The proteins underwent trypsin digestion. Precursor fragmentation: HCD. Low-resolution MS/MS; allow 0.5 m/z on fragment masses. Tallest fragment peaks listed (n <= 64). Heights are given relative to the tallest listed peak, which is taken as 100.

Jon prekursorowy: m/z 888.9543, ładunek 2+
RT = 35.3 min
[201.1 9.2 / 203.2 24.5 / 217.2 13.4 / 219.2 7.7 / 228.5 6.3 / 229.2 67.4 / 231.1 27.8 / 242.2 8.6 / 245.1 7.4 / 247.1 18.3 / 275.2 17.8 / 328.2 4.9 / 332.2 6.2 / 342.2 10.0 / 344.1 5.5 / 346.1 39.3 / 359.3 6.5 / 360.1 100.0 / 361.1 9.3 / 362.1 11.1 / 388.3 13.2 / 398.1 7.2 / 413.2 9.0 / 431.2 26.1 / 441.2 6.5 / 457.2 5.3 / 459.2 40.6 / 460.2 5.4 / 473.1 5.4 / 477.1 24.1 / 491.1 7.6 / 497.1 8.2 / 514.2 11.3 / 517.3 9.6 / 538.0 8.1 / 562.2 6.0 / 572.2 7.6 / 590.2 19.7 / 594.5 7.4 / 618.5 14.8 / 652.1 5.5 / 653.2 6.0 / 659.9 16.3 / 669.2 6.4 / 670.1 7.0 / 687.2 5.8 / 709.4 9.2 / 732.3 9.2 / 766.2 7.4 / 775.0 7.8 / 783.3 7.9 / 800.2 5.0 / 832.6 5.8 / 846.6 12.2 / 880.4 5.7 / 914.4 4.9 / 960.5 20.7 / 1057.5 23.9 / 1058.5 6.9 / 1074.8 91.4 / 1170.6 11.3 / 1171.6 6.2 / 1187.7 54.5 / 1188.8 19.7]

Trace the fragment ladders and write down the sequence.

Since the precursor at m/z 888.9543 has charge 2+, its neutral mass is 1775.894 Da.

In the y series, reading runs from the C-terminus and begins at water plus a proton (19.018):
y2 275.2: +256.2 = a gap consistent with K/Q + K/Q
y3 388.3: +113.1 = L/I
y4 517.3: +129.0 = E
y5 618.5: +101.2 = T
y6 732.3: +113.8 = N
y7 846.6: +114.3 = N
y8 960.5: +113.9 = N
y9 1074.8: +114.3 = N
y10 1187.7: +112.9 = L/I
Taking the last y ion from MH+ leaves 589.2 = an unresolved gap

b ladder, starting at 1.007 for a proton, read from the N-terminus:
b2 229.2: +228.2 = a gap that may be D + L/I, or E + V, or M + P, or N + N (this step gives no order)
b3 360.1: +130.9 = M
b4 459.2: +99.1 = V
b5 590.2: +131.0 = M

So far the sequence reads [228.2 Da]MVMLNNNNTEL[256.2 Da], with masses in place of the unread parts. Mass does not tell L from I, so L stands for either.

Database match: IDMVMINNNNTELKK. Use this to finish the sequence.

ID accounts for the 228.2 gap (calc. 228.111).
KK accounts for the 256.2 gap (calc. 256.190).
Peptide mass: 1775.891 Da (calculated).

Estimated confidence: high
What each peak is: 275.2 = y2 | 388.3 = y3 | 517.3 = y4 | 618.5 = y5 | 732.3 = y6 | 846.6 = y7 | 960.5 = y8 | 1074.8 = y9 | 538.0 = y9++ | 1187.7 = y10 | 594.5 = y10++ | 659.9 = y11++ | 709.4 = y12++ | 775.0 = y13++ | 832.6 = y14++ | 229.2 = b2 | 360.1 = b3 | 459.2 = b4 | 590.2 = b5 | 1057.5 = y9-NH3 | 1170.6 = y10-NH3 | 342.2 = b3-H2O | 441.2 = b4-H2O | 572.2 = b5-H2O | 800.2 = b7-NH3 | 914.4 = b8-NH3 | 201.1 = a2 | 332.2 = a3 | 431.2 = a4 | 562.2 = a5 | 361.1 = b3 13C | 460.2 = b4 13C | 1058.5 = y9-NH3 13C | 1171.6 = y10-NH3 13C | 1188.8 = y10 13C